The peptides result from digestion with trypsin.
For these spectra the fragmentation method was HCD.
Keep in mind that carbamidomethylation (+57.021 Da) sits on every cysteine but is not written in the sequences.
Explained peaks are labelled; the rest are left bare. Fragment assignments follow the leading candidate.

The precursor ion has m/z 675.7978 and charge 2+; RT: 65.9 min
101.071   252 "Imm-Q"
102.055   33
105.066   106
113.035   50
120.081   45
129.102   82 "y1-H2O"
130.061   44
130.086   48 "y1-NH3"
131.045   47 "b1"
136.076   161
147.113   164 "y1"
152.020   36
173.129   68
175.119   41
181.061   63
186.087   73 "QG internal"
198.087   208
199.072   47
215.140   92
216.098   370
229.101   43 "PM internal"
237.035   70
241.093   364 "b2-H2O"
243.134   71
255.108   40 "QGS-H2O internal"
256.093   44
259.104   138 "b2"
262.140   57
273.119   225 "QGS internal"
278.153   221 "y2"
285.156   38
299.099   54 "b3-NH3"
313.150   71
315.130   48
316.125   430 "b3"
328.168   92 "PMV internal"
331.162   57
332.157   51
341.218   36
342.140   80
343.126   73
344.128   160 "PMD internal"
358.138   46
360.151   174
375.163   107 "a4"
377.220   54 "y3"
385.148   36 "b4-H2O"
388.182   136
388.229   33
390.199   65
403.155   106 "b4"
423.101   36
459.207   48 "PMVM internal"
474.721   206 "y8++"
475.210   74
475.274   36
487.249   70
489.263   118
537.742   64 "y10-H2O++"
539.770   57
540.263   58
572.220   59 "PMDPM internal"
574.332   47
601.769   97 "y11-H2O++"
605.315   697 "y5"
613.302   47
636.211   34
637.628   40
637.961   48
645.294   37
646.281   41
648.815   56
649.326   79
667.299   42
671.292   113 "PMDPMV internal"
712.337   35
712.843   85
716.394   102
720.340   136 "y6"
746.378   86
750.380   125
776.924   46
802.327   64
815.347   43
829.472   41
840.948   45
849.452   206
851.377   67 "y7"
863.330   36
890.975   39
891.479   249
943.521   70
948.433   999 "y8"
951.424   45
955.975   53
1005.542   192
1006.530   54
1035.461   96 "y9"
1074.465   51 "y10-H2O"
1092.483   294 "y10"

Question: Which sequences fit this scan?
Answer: [+43.0058]-SQGSPMDPMVMK
Probability: 0.99
Could also be: nothing close

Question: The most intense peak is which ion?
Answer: m/z 948.433 is labelled y8, which refers to the last 8 residues (PMDPMVMK), charge 1+.